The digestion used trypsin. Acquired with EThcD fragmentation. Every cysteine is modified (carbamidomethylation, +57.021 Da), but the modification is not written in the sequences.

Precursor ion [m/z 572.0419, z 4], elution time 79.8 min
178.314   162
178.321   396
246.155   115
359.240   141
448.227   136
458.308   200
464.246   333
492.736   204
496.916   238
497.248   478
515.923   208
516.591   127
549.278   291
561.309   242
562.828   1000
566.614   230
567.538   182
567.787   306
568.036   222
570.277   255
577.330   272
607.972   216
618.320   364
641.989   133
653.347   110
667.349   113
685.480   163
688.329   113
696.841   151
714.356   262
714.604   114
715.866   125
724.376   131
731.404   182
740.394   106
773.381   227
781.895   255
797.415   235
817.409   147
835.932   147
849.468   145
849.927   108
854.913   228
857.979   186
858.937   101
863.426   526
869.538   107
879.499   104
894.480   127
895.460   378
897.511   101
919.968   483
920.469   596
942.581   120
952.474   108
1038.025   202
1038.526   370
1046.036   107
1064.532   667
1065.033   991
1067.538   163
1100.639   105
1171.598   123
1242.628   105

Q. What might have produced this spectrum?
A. HGTPSRDWLNPNLGYITTSR (confidence 0.99)

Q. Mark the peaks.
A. 448.23 [z4], 464.25 [y4], 496.92 [b13+++], 497.25 [c5], 515.92 [b14+++], 561.31 [z5], 567.54 [prec-H2O++++], 567.79 [prec-NH3++++], 568.04 [prec-NH3++++ 13C], 570.28 [b15+++], 577.33 [y5], 607.97 [b16+++], 618.32 [y11++], 653.35 [c6], 688.33 [b12++], 696.84 [c12++], 724.38 [z6], 740.39 [y6], 773.38 [b14++], 781.90 [c14++], 797.42 [y7], 817.41 [z14++], 854.91 [b15++], 863.43 [c15++], 894.48 [z8], 895.46 [z15++], 919.97 [c16++], 920.47 [c16++ 13C], 1038.03 [z18++], 1038.53 [z18++ 13C], 1046.04 [y18++], 1064.53 [c19++], 1065.03 [c19++ 13C], 1067.54 [c9]